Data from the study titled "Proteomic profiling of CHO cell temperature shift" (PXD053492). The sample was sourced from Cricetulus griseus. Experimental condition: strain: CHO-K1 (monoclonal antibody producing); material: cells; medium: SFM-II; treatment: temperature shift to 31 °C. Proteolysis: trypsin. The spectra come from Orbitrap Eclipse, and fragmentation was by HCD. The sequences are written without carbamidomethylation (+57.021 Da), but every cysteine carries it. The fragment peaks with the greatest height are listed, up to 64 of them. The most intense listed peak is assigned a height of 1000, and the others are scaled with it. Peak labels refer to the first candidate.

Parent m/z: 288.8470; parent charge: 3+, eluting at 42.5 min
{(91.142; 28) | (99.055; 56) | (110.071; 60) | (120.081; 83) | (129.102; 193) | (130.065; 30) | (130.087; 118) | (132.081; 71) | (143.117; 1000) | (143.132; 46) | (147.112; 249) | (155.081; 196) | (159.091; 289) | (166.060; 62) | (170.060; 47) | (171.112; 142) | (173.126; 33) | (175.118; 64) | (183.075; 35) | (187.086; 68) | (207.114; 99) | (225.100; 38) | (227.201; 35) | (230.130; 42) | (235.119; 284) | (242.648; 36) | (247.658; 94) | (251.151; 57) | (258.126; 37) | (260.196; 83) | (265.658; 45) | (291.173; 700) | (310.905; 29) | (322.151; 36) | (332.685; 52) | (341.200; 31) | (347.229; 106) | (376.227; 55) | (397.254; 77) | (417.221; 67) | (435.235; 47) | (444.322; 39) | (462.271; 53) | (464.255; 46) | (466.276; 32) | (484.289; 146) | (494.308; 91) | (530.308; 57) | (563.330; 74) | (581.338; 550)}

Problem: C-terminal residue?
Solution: The residue is lysine (K).

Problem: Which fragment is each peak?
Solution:
147.112 y(1) +K
260.196 y(2) +I
347.229 y(3) +S
484.289 y(4) +H
242.648 y(4) 2+
581.338 y(5) +P
291.173 y(5) 2+
376.227 y(7) 2+ +GL
251.151 y(7) 3+
171.112 b(2) +IG
129.102 y(1)-H2O
130.087 y(1)-NH3
466.276 y(4)-H2O
563.330 y(5)-H2O
143.117 a(2)
225.100 internal-HS
235.119 internal-PH
322.151 internal-PHS
435.235 internal-LPHS
110.071 Imm-H

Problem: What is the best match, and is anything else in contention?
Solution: IGLPHSIK
Match probability: 0.99